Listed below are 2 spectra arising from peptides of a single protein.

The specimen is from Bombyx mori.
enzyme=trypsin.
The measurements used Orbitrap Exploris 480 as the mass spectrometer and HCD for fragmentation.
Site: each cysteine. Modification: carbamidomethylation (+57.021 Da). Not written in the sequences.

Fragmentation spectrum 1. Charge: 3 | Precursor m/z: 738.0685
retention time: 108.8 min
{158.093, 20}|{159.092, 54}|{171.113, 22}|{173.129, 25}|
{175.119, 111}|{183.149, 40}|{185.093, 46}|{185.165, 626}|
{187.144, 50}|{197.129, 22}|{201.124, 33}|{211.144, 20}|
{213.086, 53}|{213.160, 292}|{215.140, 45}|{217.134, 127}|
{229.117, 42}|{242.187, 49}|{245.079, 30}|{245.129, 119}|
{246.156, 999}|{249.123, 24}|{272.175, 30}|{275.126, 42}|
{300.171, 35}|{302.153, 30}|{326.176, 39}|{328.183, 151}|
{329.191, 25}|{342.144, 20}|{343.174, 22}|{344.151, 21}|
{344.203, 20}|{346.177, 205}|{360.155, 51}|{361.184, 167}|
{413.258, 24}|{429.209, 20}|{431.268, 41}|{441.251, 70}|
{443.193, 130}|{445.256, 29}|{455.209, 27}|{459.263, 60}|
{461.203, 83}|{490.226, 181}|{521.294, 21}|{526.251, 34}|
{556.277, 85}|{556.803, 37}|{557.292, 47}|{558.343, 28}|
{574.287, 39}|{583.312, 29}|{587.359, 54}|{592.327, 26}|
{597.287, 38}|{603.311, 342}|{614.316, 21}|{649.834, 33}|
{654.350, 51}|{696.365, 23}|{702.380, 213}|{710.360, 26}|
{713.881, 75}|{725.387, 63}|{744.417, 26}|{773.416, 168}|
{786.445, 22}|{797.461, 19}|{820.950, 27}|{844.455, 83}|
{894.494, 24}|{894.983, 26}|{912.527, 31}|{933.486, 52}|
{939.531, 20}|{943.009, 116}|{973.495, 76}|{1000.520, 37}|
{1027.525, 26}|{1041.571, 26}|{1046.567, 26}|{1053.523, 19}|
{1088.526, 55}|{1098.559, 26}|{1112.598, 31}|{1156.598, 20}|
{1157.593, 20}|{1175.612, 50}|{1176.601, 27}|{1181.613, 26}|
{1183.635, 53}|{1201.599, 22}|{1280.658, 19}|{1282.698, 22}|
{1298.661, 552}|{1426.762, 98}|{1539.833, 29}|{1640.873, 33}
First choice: VLDPFTIKPLDEAAVLEN[Deamidated]AR
Estimated probability: 99%
Peak assignments:
y1-NH3 158.093
internal AV 171.113
y1 175.119
internal PL-CO 183.149
internal DP-CO 185.093
a2 185.165
internal TI-CO 187.144
internal TI-H2O 197.129
internal LD-CO 201.124
internal PL 211.144
internal DP 213.086
b2 213.160
internal TI 215.140
internal PF-CO 217.134
internal LD 229.117
internal IK 242.187
internal DE 245.079
internal PF 245.129
y2 246.156
internal FT 249.123
b3 328.183
y3-H2O 343.174
internal PFT 346.177
internal DPF 360.155
y3 361.184
internal PFTI 459.263
internal DPFT 461.203
y4 490.226
internal PLDEA 526.251
internal PFTIK 587.359
internal PLDEAA 597.287
y5 603.311
y12++ 649.834
y6 702.380
y13++ 713.881
y7 773.416
b7 786.445
y15++ 820.950
y8 844.455
y17++ 943.009
y9 973.495
y18++ 1000.520
y10 1088.526
y11 1201.599
y12-H2O 1280.658
y12 1298.661
y13 1426.762
y14 1539.833
y15 1640.873

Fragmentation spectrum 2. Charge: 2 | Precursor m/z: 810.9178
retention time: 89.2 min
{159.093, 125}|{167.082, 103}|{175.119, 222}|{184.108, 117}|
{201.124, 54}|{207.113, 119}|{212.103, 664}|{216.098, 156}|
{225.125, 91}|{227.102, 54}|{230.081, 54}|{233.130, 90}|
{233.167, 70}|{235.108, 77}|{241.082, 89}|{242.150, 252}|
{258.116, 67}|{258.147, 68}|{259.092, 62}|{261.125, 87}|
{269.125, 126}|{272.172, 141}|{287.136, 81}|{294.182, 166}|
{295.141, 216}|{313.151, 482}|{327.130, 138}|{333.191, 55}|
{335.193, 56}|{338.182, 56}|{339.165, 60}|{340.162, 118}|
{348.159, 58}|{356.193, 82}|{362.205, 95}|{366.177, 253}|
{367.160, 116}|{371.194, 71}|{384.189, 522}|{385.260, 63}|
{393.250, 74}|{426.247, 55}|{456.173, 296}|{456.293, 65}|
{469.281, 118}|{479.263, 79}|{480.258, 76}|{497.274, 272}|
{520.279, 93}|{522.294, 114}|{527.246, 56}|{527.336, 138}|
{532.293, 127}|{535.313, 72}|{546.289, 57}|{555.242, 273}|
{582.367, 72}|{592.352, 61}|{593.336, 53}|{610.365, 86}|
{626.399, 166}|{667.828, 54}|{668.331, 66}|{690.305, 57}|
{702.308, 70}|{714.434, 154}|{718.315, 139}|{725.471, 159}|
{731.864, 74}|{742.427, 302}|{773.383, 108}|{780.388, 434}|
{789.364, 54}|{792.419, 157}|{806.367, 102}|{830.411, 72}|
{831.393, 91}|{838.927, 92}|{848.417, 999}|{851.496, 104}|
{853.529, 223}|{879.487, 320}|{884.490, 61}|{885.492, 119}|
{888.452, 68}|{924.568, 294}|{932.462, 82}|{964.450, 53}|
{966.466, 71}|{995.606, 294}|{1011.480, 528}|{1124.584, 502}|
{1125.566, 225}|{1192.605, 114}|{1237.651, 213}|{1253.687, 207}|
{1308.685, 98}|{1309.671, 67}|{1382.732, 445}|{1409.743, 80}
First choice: PNTAILYPNDEVFK
Estimated probability: 99%
Peak assignments:
a2 184.108
b2 212.103
internal NTA-H2O 269.125
internal NTA 287.136
y2 294.182
b3-H2O 295.141
b3 313.151
internal PND 327.130
a4 356.193
b4-H2O 366.177
b4-NH3 367.160
b4 384.189
y3 393.250
internal PNDE 456.173
a5 469.281
b5-H2O 479.263
b5 497.274
y4 522.294
internal PNDEV 555.242
b6-H2O 592.352
b6-NH3 593.336
internal PNDEVF 702.308
y7-H2O 830.411
y7-NH3 831.393
y7 848.417
y8 1011.480
y10 1237.651
y11 1308.685
y12 1409.743

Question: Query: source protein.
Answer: transketolase (692848, Q2F645).

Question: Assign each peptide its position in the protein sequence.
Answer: PNTAILYPNDEVFK (475-488), VLDPFTIKPLDEAAVLENAR (531-550).

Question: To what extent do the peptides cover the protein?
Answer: They account for 34 of the protein's 622 residues (5%).